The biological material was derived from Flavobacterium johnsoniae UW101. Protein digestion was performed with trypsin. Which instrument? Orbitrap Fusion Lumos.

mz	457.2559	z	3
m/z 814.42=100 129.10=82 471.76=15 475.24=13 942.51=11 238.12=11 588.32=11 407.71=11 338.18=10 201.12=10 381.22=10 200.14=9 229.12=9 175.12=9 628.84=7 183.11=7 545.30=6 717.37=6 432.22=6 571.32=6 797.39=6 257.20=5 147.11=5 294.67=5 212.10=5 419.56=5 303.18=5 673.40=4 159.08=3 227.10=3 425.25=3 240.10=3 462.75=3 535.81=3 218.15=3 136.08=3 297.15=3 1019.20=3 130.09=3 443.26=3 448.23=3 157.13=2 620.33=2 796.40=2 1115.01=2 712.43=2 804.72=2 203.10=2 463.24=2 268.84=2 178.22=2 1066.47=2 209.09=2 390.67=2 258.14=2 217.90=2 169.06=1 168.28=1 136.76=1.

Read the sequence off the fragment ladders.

Precursor m/z = 457.2559, charge = 3+, neutral mass = 1368.746 Da.

Take water plus a proton (19.018) as the start and read the y series from the C-terminus:
y1 175.12: +156.10 = R
y2 338.18: +163.06 = Y
y3 475.24: +137.06 = H
y4 588.32: +113.08 = L/I
y5 717.37: +129.05 = E
y6 814.42: +97.05 = P
y7 942.51: +128.09 = K
Last y ion to MH+: 427.24 = a gap of unknown composition

Reading, N- to C-terminus: [427.24 Da]KPELHYR (unresolved stretches are given as masses). Each L may be isoleucine.

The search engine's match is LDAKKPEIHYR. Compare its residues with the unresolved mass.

- LDAK: calculated 427.243, observed 427.24
Its calculated mass is 1368.751 Da, and the precursor gives 1368.746.

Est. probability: 0.99
Fragment assignments: 175.12 [y1], 338.18 [y2], 475.24 [y3], 238.12 [y3 2+], 588.32 [y4], 294.67 [y4 2+], 717.37 [y5], 814.42 [y6], 407.71 [y6 2+], 942.51 [y7], 471.76 [y7 2+], 535.81 [y8 2+], 571.32 [y9 2+], 381.22 [y9 3+], 628.84 [y10 2+], 419.56 [y10 3+], 229.12 [b2], 796.40 [y6-H2O], 797.39 [y6-NH3], 462.75 [y7-H2O 2+], 463.24 [y7-NH3 2+], 620.33 [y10-NH3 2+], 201.12 [a2], 200.14 [internal AK], 209.09 [internal PE-H2O], 227.10 [internal PE], 257.20 [internal KK], 443.26 [internal DAKK], 136.08 [immonium Y]